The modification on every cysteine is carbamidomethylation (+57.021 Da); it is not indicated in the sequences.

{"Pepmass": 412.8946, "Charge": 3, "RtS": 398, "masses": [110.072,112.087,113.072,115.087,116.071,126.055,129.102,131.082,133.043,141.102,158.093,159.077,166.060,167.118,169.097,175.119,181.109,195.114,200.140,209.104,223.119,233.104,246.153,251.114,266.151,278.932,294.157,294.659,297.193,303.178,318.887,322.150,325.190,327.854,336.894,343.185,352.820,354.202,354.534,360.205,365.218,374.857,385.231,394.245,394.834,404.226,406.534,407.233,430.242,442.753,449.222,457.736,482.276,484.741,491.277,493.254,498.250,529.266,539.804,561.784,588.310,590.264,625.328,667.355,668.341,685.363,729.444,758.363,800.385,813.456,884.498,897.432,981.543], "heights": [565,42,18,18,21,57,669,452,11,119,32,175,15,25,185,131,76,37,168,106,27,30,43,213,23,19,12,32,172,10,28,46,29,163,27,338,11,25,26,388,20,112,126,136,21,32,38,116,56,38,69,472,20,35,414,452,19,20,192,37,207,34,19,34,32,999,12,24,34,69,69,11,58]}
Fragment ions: y1 at 175.12, y2 at 303.18, y3 at 404.23, y5 at 588.31, y5^2+ at 294.66, y6 at 685.36, y6^2+ at 343.19, y7 at 813.46, y7^2+ at 407.23, y8 at 884.50, y8^2+ at 442.75, y9 at 981.54, y9^2+ at 491.28, y9^3+ at 327.85, y10^2+ at 539.80, y10^3+ at 360.21, b2 at 159.08, b7^2+ at 325.19, y1-17 at 158.09, y6-18 at 667.36, y6-17 at 668.34, y9-18^2+ at 482.28, a2 at 131.08, internal-AP-28 at 141.10, internal-PP-28 at 167.12, internal-AP at 169.10, internal-PP at 195.11, internal-AK at 200.14, internal-APP at 266.15, internal-PAK at 297.19, internal-PPAK at 394.25, imm. R-17 at 112.09
Best hit: SAPPAKPPSTQR
Probability: 0.99
Modified residues: none | Formula: C53H89N17O17 | Monoisotopic mass: 1235.6622 Da | Intensity explained: 57% | Bond coverage: 9 of 11 | Protein match: A-kinase anchor protein 4 (AKAP4, Q5JQC9) | Precursor neutral mass: 1235.662 Da | Residues whose order the peaks leave open: S1-A2, P8-S9

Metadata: Taxonomy: Homo sapiens. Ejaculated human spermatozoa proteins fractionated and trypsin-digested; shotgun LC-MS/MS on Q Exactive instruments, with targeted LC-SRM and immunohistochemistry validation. The sample: material: ejaculated spermatozoa. The experiment used HCD for fragmentation.